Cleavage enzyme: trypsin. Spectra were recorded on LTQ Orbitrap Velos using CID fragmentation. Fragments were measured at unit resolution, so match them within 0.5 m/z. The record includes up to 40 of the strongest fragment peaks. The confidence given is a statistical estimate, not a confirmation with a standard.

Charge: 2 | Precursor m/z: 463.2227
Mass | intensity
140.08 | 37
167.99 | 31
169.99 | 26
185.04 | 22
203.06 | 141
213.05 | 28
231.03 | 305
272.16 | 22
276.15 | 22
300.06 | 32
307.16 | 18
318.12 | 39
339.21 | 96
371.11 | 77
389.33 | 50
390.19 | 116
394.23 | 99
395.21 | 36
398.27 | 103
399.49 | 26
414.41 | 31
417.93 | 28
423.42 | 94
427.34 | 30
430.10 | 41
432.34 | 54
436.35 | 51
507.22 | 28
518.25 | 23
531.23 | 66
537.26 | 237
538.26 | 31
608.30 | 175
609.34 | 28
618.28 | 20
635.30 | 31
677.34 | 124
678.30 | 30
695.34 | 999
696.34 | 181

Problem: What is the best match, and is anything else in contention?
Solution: TESAFNTR
Chance of being right: 99%

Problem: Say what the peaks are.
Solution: 276.15 = y2, 390.19 = y3, 537.26 = y4, 608.30 = y5, 695.34 = y6, 231.03 = b2, 318.12 = b3, 677.34 = y6-H2O, 339.21 = y6-H2O²⁺, 213.05 = b2-H2O, 300.06 = b3-H2O, 371.11 = b4-H2O, 518.25 = b5-H2O, 203.06 = a2, 538.26 = y4 iso1, 609.34 = y5 iso1, 696.34 = y6 iso1